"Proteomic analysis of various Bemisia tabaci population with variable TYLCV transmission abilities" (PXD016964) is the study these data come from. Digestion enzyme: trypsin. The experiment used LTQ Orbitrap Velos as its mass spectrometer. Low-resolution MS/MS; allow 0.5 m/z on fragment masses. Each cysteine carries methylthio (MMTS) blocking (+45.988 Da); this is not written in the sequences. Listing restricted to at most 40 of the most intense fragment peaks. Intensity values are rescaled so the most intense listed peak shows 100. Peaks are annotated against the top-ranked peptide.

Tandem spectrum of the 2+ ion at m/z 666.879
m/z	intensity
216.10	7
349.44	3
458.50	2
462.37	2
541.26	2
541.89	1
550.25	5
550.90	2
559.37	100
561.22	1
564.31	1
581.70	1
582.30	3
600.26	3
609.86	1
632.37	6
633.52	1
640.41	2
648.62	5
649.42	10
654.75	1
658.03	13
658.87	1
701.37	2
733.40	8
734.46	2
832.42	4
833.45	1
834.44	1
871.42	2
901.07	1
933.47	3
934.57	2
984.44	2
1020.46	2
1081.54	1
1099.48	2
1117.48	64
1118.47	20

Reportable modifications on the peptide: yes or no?
Negative.

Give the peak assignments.
462.37 is y4 | 632.37 is y6 | 733.40 is y7 | 832.42 is y8 | 933.47 is y9 | 1117.48 is y11 | 559.37 is y11++ | 216.10 is b2 | 600.26 is b6 | 984.44 is b10 | 550.25 is y11-H2O++ | 582.30 is b6-H2O | 658.03 is precursor-H2O++ | 633.52 is y6 isotope | 734.46 is y7 isotope | 833.45 is y8 isotope | 934.57 is y9 isotope | 1118.47 is y11 isotope

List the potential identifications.
SQPSTVTGLITTK - 0.90

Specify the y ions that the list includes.
y4, y6, y7, y8, y9 and y11.

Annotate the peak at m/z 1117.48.
For m/z 1117.48, the assignment is y11: the last 11 residues (PSTVTGLITTK), charge 1+.

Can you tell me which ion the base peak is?
The annotation at m/z 559.37 is y11++, which stands for the last 11 residues (PSTVTGLITTK), charge 2+.